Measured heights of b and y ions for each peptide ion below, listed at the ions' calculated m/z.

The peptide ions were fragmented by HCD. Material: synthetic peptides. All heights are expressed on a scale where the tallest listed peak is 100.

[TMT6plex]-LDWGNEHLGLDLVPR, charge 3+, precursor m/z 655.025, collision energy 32
175.119 4 y1
272.172 13 y2
343.254 3 b1
371.240 5 y3
458.281 21 b2
484.324 31 y4
510.303 15 y9++
541.267 83 b7++
574.825 2 y10++
597.809 22 b8++
599.351 15 y5
626.320 20 b9++
631.846 1 y11++
644.361 5 b3
660.357 2 y12++
682.862 5 b10++
701.382 9 b4
712.435 10 y6
740.375 26 b11++
753.397 10 y13++
769.457 100 y7
796.917 8 b12++
810.910 1 y14++
815.425 19 b5
846.451 5 b13++
882.541 50 y8
944.468 61 b6
1019.600 7 y9
1081.526 4 b7

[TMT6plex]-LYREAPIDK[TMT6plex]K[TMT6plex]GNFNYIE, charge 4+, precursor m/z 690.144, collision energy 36
148.060 36 y1
261.145 29 y2
331.713 24 b3++
343.254 9 b1
396.234 22 b4++
431.753 16 b5++
480.279 4 b6++
506.318 7 b2
515.645 2 b9+++
536.821 4 b7++
594.335 93 b8++
634.731 4 b10+++
691.752 11 b12+++
740.775 9 b13+++
772.964 4 b9++
778.789 100 b14+++
785.953 20 y9++
833.144 44 b15+++
843.467 4 y10++
870.839 4 b16+++
948.535 7 y12++
984.054 2 y13++
1187.662 4 b8

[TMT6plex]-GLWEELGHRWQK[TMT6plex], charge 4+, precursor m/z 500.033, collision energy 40
287.192 47 b1
328.529 8 y5+++
347.537 5 y6+++
376.276 21 y1
385.231 2 y7+++
400.276 100 b2
423.761 14 y4++
492.290 18 y5++
504.334 12 y2
520.801 91 y6++
533.286 2 y10+++
577.343 51 y7++
586.355 60 b3
641.865 33 y8++
690.414 22 y3
706.386 15 y9++
715.398 43 b4
799.425 1 y10++
844.440 21 b5

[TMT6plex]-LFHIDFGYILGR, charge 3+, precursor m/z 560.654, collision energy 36
175.119 12 y1
232.140 4 y2
314.194 52 b3++
343.254 25 b1
345.224 12 y3
370.736 5 b4++
428.250 66 b5++
458.309 15 y4
490.323 100 b2
501.784 2 b6++
530.295 17 b7++
595.819 2 y10++
611.827 2 b8++
621.372 13 y5
627.382 65 b3
678.393 39 y6
825.462 49 y7
855.493 2 b5
940.489 62 y8
1053.573 9 y9

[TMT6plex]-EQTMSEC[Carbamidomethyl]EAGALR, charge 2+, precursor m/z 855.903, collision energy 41
175.119 100 y1
288.203 9 y2
359.213 51 b1
416.262 13 y4
588.319 38 b3
616.341 10 y6
719.360 44 b4
776.372 22 y7
806.392 23 b5
905.415 5 y8
935.434 31 b6
992.447 13 y9
1095.465 14 b7
1123.487 12 y10
1224.535 21 y11
1352.593 17 y12

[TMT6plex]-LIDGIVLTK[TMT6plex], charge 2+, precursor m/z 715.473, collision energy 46
343.254 100 b1
376.276 38 y1
456.338 23 b2
477.323 34 y2
571.365 67 b3
590.407 24 y3
628.387 65 b4
689.476 12 y4
741.471 32 b5
802.560 2 y5
840.539 12 b6
859.581 7 y6
953.623 2 b7
974.608 3 y7
1087.692 1 y8

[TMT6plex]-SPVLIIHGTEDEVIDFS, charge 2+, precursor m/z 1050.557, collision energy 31
253.118 2 y2
317.202 13 b1
513.323 4 b3
523.832 7 b8++
574.355 8 b9++
626.407 12 b4
638.877 11 b10++
696.390 31 b11++
739.492 25 b5
760.912 100 b12++
810.446 83 b13++
852.576 27 b6
866.988 24 b14++
924.501 62 b15++
989.635 9 b7
998.035 10 b16++
1046.656 2 b8
1248.538 2 y11

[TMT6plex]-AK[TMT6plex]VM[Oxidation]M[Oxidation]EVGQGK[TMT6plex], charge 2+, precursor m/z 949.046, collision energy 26
301.207 14 b1
376.276 24 y1
433.297 67 y2
561.356 11 y3
618.377 100 y4
658.465 54 b2
717.446 56 y5
757.534 46 b3
798.946 35 y10++
846.488 23 y6
1140.559 28 y8
1180.647 36 b6
1239.627 31 y9
1279.715 46 b7
1464.796 26 b9

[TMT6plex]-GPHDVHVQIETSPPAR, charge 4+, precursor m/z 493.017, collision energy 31
175.119 8 y1
220.634 35 y4++
246.156 3 y2
261.155 2 b3++
264.150 4 y5++
287.192 3 b1
318.669 9 b4++
324.514 4 b7+++
343.209 44 y3
367.200 45 b8+++
368.203 4 b5++
404.894 8 b9+++
436.732 48 b6++
440.262 88 y4
447.909 7 b10+++
486.267 37 b7++
527.294 27 y5
550.296 100 b8++
606.838 30 b9++
628.341 40 y6
636.330 19 b4
671.359 26 b10++
721.883 6 b11++
735.399 12 b5
757.384 15 y7
870.468 6 y8
872.458 5 b6
971.526 4 b7

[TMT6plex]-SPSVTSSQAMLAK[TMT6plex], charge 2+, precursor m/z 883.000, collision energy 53
317.202 100 b1
376.276 36 y1
414.255 4 b2
447.313 24 y2
501.287 61 b3
560.397 8 y3
600.355 26 b4
691.437 4 y4
701.403 14 b5
762.474 2 y5
788.435 6 b6
875.467 5 b7
1003.526 8 b8
1074.563 2 b9

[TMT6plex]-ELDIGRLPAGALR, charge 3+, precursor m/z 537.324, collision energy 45
175.119 83 y1
288.203 5 y2
292.679 6 y6++
359.213 33 b1
416.262 14 y4
427.272 5 y8++
455.783 3 y9++
457.269 14 b6++
472.297 18 b2
487.299 20 y5
512.325 30 y10++
513.811 4 b7++
562.337 3 b8++
569.838 2 y11++
584.352 60 y6
587.324 100 b3
597.856 5 b9++
626.367 17 b10++
661.885 5 b11++
697.436 19 y7
700.408 14 b4
718.427 2 b12++
757.429 12 b5
1123.667 2 b8
1251.726 4 b10

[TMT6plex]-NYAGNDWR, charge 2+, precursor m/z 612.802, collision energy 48
175.119 64 y1
344.213 41 b1
361.198 100 y2
507.276 17 b2
578.314 7 b3
635.335 5 b4
647.290 1 y5
718.327 2 y6
749.378 3 b5
864.405 4 b6

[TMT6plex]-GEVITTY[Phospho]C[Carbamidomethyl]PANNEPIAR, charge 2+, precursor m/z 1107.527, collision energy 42
175.119 31 y1
246.156 9 y2
287.192 19 b1
416.234 100 b2
456.293 55 y4
515.303 55 b3
585.336 5 y5
628.387 30 b4
699.378 5 y6
729.434 12 b5
813.421 6 y7
830.482 6 b6
884.458 2 y8
981.511 10 y9
1073.512 2 b7
1141.542 3 y10
1586.667 2 y13

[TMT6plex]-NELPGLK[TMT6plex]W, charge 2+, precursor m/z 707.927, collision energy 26
344.213 5 b1
473.256 35 b2
562.355 8 y2
586.340 64 b3
605.882 45 b7++
732.461 6 y4
740.414 5 b5
829.513 100 y5
853.498 9 b6
942.597 26 y6
1071.640 7 y7